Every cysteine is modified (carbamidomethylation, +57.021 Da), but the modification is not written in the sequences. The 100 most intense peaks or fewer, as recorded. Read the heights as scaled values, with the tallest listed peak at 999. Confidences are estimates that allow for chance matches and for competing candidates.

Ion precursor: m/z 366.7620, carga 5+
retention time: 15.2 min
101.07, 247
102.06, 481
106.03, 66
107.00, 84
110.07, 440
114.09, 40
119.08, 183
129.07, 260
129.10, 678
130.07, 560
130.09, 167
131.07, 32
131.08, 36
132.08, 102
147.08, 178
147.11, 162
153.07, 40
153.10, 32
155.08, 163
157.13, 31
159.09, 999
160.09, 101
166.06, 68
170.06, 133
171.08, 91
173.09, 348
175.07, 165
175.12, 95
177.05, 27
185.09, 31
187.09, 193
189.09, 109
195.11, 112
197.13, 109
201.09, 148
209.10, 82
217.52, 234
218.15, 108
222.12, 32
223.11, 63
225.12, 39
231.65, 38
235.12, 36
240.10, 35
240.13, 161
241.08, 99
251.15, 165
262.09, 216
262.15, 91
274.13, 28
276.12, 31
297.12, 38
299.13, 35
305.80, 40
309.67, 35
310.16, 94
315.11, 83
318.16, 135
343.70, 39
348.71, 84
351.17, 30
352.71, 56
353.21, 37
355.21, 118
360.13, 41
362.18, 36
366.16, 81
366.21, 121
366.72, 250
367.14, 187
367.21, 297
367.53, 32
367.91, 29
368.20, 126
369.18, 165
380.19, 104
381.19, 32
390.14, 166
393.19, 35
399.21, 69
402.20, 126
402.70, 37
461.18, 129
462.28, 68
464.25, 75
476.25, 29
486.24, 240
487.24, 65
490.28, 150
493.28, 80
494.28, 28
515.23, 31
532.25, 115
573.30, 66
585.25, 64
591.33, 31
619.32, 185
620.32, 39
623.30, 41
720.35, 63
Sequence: TCQAWSSM(+15.99)TPHQHSR
Chance of being right: 95%
Modified residues: oxidation on M8; Chemical formula: C74H112N26O25S2; Residues the ladder does not order: T1-C2, W5-T9, P10-Q12
Assigned peaks: 175.12 is y1, 262.15 is y2, 399.21 is y3, 381.19 is y6²⁺, 262.09 is b2, 390.14 is b3, 461.18 is b4, 101.07 is Imm-Q, 110.07 is Imm-H, 159.09 is Imm-W, 160.09 is Imm-W iso1

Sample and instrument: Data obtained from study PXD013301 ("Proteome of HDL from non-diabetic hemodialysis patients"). Material from Homo sapiens was analysed. Conditions of this sample: material: HDL from plasma; clinical group: hemodialysis, non-diabetic. Protease: trypsin. Instrument | Q Exactive.